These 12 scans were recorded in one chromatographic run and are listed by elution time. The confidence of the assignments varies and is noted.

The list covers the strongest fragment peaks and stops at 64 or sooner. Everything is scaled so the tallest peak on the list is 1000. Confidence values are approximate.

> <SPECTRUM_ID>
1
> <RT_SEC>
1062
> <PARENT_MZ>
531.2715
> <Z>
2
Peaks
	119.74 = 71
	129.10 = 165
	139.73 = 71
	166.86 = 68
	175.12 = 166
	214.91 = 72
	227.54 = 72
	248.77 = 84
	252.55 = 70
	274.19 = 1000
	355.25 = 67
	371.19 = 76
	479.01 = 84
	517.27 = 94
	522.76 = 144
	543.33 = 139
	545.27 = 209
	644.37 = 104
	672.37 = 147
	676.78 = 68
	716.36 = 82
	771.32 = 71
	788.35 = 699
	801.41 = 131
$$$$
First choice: RSVSDQDVR
Chance of being right: 0.90
Precursor error: +2.2 ppm
Bond coverage: 3 of 8
Ion assignments: 274.19 is y2 | 788.35 is b7 | 545.27 is b5 | 175.12 is y1 | 522.76 is parent-NH3²⁺ | 517.27 is y4

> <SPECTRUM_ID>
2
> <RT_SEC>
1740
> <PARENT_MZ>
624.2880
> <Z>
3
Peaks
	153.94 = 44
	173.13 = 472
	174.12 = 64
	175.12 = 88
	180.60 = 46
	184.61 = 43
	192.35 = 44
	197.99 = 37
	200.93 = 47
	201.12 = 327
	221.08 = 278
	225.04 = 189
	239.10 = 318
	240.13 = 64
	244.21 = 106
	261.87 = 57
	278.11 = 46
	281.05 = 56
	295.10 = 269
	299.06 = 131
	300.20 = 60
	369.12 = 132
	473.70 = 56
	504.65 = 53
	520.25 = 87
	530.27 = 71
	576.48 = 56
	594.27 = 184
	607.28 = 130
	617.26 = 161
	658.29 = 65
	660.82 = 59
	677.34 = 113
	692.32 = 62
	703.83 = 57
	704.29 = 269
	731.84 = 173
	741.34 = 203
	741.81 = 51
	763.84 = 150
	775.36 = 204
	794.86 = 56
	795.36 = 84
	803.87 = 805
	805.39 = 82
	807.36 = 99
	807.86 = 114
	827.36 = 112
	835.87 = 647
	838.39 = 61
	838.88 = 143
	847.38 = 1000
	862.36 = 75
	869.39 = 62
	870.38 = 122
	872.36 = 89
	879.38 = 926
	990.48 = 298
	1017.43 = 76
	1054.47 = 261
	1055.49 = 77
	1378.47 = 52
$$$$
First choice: ISGSGSGRNGQGAFGNM(ox)TR selected as M+1
Chance of being right: 0.15
Not ruled out: TVLC(cam)SIDKNDDNSFDK - 0.15
The evidence is split between these peptides.
Ion assignments for the first candidate: 173.13 is a2 | 201.12 is b2 | 990.48 is y10-CH4SO | 1054.47 is y10 | 741.34 is y6 | 594.27 is y5 | 870.38 is y18-NH3²⁺ | 677.34 is y6-CH4SO | 175.12 is y1 | 805.39 is y8-CH4SO | 530.27 is y5-CH4SO | 240.13 is b3-H2O | 869.39 is y8

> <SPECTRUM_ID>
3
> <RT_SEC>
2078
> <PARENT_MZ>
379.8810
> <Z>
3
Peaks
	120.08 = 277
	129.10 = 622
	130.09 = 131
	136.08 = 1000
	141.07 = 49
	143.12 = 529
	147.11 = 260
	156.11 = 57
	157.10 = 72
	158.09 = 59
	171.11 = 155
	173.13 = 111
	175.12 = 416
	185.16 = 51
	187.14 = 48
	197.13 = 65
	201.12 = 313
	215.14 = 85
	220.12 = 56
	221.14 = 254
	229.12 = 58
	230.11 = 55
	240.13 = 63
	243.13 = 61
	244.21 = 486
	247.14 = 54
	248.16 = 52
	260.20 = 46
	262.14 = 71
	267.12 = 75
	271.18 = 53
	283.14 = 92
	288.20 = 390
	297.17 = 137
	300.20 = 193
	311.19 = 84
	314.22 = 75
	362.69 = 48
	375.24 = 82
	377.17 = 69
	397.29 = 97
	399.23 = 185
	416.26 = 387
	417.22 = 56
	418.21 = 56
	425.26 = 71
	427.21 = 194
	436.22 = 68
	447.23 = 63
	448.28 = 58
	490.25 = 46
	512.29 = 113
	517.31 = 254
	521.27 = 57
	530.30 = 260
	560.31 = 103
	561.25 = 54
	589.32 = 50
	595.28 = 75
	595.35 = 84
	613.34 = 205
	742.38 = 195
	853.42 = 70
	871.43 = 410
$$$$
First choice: LKESYTQLR
Chance of being right: 0.80
Ion assignments: 136.08 is immonium Y | 175.12 is y1 | 288.20 is y2 | 416.26 is y3 | 517.31 is y4 | 399.23 is y3-NH3 | 158.09 is y1-NH3 | 271.18 is y2-NH3
Probable co-eluting peptide: VGIEETSHIR, charge 3, m/z 380.87; its peaks: 157.10 is b2 | 425.26 is y3 | 512.29 is y4 | 613.34 is y5 | 742.38 is y6 | 871.43 is y7

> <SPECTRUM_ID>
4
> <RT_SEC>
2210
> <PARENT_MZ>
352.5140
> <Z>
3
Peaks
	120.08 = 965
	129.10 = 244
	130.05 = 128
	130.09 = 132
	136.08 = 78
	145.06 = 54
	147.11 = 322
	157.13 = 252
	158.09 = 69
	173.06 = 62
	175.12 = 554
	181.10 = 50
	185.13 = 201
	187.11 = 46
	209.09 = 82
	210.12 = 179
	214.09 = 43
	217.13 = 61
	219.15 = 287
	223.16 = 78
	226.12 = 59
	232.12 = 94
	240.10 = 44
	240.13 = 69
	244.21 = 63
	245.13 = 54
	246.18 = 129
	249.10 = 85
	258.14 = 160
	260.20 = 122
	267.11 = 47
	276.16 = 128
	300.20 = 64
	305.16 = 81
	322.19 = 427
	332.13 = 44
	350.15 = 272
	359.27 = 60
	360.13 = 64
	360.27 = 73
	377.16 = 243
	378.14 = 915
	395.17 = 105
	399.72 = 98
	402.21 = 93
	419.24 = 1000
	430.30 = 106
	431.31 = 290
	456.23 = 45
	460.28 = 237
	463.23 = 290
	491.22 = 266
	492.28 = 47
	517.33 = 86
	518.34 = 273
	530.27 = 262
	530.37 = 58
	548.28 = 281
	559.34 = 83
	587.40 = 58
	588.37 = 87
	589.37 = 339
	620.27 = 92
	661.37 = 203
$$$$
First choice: QEHIEPFR
Chance of being right: 0.99
Precursor error: +0.5 ppm
Bond coverage: 6 of 7
Ion assignments: 419.24 is y3 | 120.08 is immonium F | 378.14 is b3-NH3 | 175.12 is y1 | 322.19 is y2 | 548.28 is y4 | 491.22 is b4-NH3 | 530.27 is y4-H2O | 377.16 is b3-H2O | 661.37 is y5 | 210.12 is y3²⁺ | 395.17 is b3 | 399.72 is y6²⁺ | 402.21 is y3-NH3 | 620.27 is b5-NH3 | 249.10 is EH-H2O internal | 305.16 is y2-NH3 | 158.09 is y1-NH3 | 217.13 is PF-CO internal | 245.13 is PF internal | 267.11 is EH internal | 240.10 is b2-H2O

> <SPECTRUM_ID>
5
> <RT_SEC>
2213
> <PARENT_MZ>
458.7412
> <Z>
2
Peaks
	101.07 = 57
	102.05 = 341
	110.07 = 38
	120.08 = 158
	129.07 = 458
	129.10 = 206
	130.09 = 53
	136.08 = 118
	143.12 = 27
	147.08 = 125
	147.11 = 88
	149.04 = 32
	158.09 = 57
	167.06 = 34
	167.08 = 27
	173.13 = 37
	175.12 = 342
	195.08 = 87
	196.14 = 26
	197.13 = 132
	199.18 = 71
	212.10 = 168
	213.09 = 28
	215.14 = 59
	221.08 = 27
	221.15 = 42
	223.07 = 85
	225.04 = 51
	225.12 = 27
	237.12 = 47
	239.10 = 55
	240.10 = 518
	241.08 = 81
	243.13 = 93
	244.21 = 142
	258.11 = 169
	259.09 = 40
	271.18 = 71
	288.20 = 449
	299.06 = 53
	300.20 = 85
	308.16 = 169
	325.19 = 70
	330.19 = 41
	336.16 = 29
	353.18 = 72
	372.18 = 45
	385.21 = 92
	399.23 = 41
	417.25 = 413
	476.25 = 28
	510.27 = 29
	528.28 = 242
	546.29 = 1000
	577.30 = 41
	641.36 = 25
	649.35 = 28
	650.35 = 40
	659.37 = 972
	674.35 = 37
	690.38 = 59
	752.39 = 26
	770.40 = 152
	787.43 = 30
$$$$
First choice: EQIEELR
Chance of being right: 0.95
Precursor error: +1.8 ppm
Bond coverage: 6 of 6
Ion assignments: 546.29 is y4 | 659.37 is y5 | 240.10 is b2-H2O | 288.20 is y2 | 417.25 is y3 | 175.12 is y1 | 102.05 is a1 | 528.28 is y4-H2O | 258.11 is b2 | 770.40 is y6-NH3 | 243.13 is IE internal | 385.21 is y6-H2O²⁺ | 241.08 is b2-NH3 | 353.18 is b3-H2O | 271.18 is y2-NH3 | 215.14 is IE-CO internal | 158.09 is y1-NH3 | 101.07 is immonium Q | 372.18 is IEE internal | 330.19 is y5²⁺ | 399.23 is y3-H2O | 259.09 is EE internal | 787.43 is y6 | 225.12 is IE-H2O internal | 641.36 is y5-H2O

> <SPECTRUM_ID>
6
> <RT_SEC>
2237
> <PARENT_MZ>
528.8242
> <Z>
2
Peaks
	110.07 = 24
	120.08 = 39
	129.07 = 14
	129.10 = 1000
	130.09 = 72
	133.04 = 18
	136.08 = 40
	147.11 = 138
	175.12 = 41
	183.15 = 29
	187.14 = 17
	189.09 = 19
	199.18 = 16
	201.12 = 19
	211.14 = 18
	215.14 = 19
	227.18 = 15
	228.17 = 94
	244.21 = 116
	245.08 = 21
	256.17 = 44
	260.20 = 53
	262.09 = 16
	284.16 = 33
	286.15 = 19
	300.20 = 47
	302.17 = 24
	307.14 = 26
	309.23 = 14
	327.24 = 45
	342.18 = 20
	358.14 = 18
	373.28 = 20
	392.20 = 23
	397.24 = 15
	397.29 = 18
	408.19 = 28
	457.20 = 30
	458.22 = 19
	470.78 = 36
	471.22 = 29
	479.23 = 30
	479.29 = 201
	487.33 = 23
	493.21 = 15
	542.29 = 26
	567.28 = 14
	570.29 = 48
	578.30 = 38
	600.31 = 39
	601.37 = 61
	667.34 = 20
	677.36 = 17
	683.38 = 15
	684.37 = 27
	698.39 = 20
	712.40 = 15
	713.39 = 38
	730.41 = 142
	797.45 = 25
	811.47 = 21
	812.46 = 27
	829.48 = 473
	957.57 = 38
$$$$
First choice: VKVENNLLK
Chance of being right: 0.99
Precursor error: -0.0 ppm
Bond coverage: 8 of 8
Ion assignments: 129.10 is y1-H2O | 829.48 is y7 | 479.29 is y8²⁺ | 730.41 is y6 | 147.11 is y1 | 228.17 is b2 | 130.09 is y1-NH3 | 601.37 is y5 | 260.20 is y2 | 327.24 is b3 | 957.57 is y8 | 470.78 is y8-NH3²⁺ | 457.20 is VENN internal | 471.22 is ENNL internal | 684.37 is b6 | 812.46 is y7-NH3 | 797.45 is b7 | 487.33 is y4 | 811.47 is y7-H2O | 667.34 is b6-NH3 | 373.28 is y3 | 342.18 is NNL internal | 358.14 is ENN internal | 211.14 is b2-NH3 | 199.18 is LL-CO internal | 227.18 is LL internal | 712.40 is y6-H2O | 309.23 is b3-H2O

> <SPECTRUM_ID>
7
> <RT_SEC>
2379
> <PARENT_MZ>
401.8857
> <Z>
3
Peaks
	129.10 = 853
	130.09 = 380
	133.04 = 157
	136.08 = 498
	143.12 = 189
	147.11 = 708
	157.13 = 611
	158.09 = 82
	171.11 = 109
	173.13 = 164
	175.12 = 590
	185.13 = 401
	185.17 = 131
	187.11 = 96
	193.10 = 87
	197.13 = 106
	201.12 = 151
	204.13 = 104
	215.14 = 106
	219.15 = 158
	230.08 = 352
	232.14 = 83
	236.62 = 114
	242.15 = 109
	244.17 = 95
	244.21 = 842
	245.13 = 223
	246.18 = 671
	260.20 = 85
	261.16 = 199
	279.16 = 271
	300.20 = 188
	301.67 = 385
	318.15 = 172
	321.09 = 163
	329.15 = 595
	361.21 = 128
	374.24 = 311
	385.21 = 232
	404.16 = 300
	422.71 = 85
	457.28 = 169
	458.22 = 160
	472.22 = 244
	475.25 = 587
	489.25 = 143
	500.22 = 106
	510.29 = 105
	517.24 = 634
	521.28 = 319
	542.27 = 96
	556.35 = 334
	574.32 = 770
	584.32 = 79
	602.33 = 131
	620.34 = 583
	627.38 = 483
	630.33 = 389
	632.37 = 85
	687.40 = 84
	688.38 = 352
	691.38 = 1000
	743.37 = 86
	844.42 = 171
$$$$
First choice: C(cam)KDLLVNDVK
Chance of being right: 0.99
Precursor error: +2.0 ppm
Bond coverage: 7 of 9
Ion assignments: 129.10 is y1-H2O | 574.32 is y5 | 147.11 is y1 | 246.18 is y2 | 517.24 is b4 | 329.15 is VND internal | 475.25 is y4 | 630.33 is b5 | 130.09 is y1-NH3 | 404.16 is b3 | 458.22 is y4-NH3 | 133.04 is a1 | 489.25 is a4 | 602.33 is a5 | 361.21 is y3 | 500.22 is b4-NH3 | 687.40 is y6
Probable co-eluting peptide: IAVM(ox)IGGK, charge 2, m/z 402.74; its peaks: 185.13 is b2 | 204.13 is y2 | 261.16 is y3 | 374.24 is y4 | 521.28 is y5 | 620.34 is y6 | 691.38 is y7

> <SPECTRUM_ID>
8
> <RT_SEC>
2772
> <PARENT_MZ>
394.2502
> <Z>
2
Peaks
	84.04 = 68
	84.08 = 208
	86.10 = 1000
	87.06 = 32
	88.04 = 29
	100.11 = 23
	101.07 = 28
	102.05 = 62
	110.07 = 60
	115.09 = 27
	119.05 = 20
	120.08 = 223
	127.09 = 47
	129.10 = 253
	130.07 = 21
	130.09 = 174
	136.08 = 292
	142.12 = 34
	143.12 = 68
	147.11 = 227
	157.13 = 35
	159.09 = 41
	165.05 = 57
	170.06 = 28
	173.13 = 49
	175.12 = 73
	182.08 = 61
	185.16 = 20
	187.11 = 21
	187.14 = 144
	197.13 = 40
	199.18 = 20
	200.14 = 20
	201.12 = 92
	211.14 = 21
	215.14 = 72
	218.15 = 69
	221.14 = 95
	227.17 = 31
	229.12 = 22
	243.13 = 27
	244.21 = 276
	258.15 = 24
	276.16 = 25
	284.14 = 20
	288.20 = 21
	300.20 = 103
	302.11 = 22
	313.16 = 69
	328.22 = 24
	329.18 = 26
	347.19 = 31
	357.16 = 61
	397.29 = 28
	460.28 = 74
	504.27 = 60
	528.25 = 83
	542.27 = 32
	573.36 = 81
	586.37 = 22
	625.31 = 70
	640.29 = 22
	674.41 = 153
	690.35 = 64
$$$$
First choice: ITILEAK
Chance of being right: 0.95
Precursor error: +0.9 ppm
Bond coverage: 6 of 6
Ion assignments: 86.10 is immonium L/I | 129.10 is y1-H2O | 147.11 is y1 | 84.08 is immonium K-NH3 | 130.09 is y1-NH3 | 674.41 is y6 | 187.14 is a2 | 201.12 is y2-NH3 | 573.36 is y5 | 460.28 is y4 | 215.14 is b2 | 218.15 is y2 | 84.04 is immonium E-H2O | 102.05 is immonium E | 197.13 is b2-H2O | 347.19 is y3 | 227.17 is IL internal | 243.13 is LE internal | 329.18 is y3-H2O | 328.22 is b3 | 200.14 is y2-H2O | 199.18 is IL-CO internal

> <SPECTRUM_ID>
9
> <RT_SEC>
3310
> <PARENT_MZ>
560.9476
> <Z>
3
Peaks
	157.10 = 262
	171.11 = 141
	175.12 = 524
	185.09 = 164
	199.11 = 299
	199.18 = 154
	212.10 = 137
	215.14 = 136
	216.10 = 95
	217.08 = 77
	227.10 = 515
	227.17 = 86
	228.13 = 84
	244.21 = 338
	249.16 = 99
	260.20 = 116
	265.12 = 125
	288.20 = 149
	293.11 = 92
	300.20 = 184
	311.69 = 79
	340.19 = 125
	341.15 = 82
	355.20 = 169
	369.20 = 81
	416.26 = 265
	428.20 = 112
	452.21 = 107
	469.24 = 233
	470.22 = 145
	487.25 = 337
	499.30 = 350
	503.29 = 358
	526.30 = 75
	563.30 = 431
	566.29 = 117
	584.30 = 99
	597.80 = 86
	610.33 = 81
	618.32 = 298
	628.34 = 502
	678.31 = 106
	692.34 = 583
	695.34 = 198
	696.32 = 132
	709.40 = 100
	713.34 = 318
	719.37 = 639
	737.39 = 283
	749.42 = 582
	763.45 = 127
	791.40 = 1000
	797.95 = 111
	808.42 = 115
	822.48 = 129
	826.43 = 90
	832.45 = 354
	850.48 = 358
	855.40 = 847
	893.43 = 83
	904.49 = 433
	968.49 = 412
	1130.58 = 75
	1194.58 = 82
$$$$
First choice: LGTTNPEIYEM(ox)QIR
Chance of being right: 0.99
Precursor error: +1.2 ppm
Bond coverage: 10 of 13
Ion assignments: 791.40 is y6-CH4SO | 855.40 is y6 | 692.34 is y5 | 175.12 is y1 | 628.34 is y5-CH4SO | 904.49 is y7-CH4SO | 563.30 is y4 | 968.49 is y7 | 499.30 is y4-CH4SO | 487.25 is b5 | 713.34 is b7 | 416.26 is y3 | 469.24 is b5-H2O | 695.34 is b7-H2O | 288.20 is y2 | 470.22 is b5-NH3 | 171.11 is b2 | 696.32 is b7-NH3 | 340.19 is PEI internal | 566.29 is b6-H2O | 808.42 is b8-H2O | 428.20 is y6²⁺ | 584.30 is b6 | 826.43 is b8 | 597.80 is y9²⁺ | 341.15 is NPE internal | 1194.58 is y9 | 1130.58 is y9-CH4SO
Probable co-eluting peptide: SPGERPIILTDSLQR, charge 3, m/z 561.31; its peaks: 185.09 is b2 | 503.29 is y4 | 618.32 is y5 | 719.37 is y6 | 737.39 is b7 | 832.45 is y7 | 850.48 is b8

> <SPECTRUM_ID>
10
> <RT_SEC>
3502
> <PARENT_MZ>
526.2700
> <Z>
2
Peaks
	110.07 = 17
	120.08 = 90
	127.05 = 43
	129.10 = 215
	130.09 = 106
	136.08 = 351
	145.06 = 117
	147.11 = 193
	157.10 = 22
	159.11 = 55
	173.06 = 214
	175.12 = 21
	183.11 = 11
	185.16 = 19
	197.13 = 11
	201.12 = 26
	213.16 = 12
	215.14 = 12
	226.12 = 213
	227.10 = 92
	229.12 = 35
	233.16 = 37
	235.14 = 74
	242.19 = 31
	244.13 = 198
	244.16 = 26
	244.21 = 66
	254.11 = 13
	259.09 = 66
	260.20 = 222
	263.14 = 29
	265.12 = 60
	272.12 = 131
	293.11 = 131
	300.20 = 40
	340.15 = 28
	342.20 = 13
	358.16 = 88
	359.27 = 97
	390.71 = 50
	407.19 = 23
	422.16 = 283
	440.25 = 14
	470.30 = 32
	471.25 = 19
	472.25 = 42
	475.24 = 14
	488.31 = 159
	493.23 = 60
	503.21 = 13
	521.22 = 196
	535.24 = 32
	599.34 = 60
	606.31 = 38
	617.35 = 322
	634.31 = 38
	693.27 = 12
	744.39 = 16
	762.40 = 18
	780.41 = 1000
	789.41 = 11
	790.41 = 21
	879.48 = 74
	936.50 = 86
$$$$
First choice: EEYEQIIK
Chance of being right: 0.25
Ion assignments: 136.08 is immonium Y | 422.16 is b3 | 260.20 is y2 | 129.10 is y1-H2O | 147.11 is y1 | 130.09 is y1-NH3 | 259.09 is b2 | 242.19 is y2-H2O

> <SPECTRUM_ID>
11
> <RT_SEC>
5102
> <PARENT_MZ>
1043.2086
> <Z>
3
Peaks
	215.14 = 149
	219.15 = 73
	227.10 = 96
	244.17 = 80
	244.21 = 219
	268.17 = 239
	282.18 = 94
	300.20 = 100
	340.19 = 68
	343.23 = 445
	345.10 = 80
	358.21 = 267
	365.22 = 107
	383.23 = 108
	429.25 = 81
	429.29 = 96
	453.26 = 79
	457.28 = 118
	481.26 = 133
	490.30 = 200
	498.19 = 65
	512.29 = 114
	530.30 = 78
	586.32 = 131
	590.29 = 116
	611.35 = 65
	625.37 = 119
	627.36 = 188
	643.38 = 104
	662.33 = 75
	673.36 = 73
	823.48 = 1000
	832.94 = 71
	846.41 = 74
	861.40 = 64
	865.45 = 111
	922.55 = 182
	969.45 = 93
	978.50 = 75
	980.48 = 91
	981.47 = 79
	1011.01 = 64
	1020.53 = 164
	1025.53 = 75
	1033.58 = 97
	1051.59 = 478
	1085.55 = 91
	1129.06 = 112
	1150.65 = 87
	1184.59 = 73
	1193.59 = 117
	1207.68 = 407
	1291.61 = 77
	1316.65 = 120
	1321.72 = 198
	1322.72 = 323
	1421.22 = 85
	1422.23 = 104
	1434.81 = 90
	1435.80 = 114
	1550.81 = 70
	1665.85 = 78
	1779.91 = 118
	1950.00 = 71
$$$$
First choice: ITAPLFVESGYGLNDDLNGVEVPVHFPVK selected as M+1
Chance of being right: 0.90
Bond coverage: 15 of 28
Ion assignments: 823.48 is y7 | 1051.59 is y9 | 343.23 is y3 | 1207.68 is y11 | 1322.72 is y12 isotope | 358.21 is PLF internal | 268.17 is b3-H2O | 490.30 is y4 | 1321.72 is y12 | 627.36 is y5 | 922.55 is y8 | 215.14 is b2 | 481.26 is PVHF internal | 586.32 is PLFVE internal | 625.37 is b6-H2O | 457.28 is PLFV internal | 383.23 is b4 | 365.22 is b4-H2O | 643.38 is b6 | 1033.58 is y9-H2O | 282.18 is APL internal | 1434.81 is y13 | 1150.65 is y10 | 1421.22 is y26²⁺ | 429.25 is APLF internal | 345.10 is NDD internal | 453.26 is y8-NH3²⁺ | 673.36 is PLFVES internal | 1184.59 is y22-NH3²⁺ | 832.94 is y15²⁺

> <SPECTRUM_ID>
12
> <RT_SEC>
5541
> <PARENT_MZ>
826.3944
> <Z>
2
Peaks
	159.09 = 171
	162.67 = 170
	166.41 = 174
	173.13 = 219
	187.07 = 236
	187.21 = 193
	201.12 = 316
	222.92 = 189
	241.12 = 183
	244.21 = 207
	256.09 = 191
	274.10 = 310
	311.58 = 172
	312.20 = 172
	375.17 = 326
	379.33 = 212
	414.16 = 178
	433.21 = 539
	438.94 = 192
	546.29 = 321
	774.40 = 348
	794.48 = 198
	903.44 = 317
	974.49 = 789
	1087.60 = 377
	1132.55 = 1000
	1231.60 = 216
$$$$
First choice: GYYPRHLSQC(cam)GWK
Chance of being right: 0.40
Ion assignments: 974.49 is b8 | 159.09 is immonium W

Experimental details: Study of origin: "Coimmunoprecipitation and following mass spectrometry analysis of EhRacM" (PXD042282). Sample origin: Entamoeba histolytica HM-1:IMSS. The sample: strain: HM-1:IMSS; material: trophozoites; genotype: HA-EhRacM overexpression; treatment: DSP crosslinking; medium: BIS medium; extract: anti-HA co-immunoprecipitation eluate. The peptides result from digestion with trypsin. Instrument of acquisition: Orbitrap Fusion Lumos.